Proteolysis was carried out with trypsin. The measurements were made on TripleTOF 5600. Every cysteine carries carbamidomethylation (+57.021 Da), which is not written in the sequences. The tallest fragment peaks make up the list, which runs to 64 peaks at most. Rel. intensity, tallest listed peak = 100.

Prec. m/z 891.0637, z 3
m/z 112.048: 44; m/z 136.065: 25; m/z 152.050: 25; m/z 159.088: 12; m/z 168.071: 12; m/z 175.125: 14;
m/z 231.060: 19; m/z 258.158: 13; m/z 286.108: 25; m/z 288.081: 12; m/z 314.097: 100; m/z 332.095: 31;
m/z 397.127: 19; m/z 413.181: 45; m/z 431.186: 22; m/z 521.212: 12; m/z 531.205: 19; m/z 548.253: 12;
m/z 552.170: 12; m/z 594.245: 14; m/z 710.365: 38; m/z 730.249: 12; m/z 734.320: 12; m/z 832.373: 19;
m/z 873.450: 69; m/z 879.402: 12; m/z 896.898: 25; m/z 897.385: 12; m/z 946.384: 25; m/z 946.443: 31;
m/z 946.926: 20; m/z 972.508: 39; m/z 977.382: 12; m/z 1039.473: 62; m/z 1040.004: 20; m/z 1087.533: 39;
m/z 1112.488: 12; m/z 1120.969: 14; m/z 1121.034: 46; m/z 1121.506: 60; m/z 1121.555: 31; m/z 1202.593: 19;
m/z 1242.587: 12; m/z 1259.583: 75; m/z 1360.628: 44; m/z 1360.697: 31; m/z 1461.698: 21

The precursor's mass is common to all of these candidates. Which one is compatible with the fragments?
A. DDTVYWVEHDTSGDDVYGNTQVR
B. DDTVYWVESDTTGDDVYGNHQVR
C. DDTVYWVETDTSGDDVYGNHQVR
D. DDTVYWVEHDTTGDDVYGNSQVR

The answer is B. Tally of matched b and y ions: 8 for A, 14 for B, 12 for C and 8 for D.

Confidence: 0.99
Interpreted peaks: 710.365: y6, 873.450: y7, 972.508: y8, 1087.533: y9, 1259.583: y11, 1360.628: y12, 1461.698: y13, 832.373: y15²⁺, 896.898: y16²⁺, 946.443: y17²⁺, 1039.473: y18²⁺, 231.060: b2, 431.186: b4, 594.245: b5, 879.402: b7, 1112.488: y19-NH3²⁺, 314.097: b3-H2O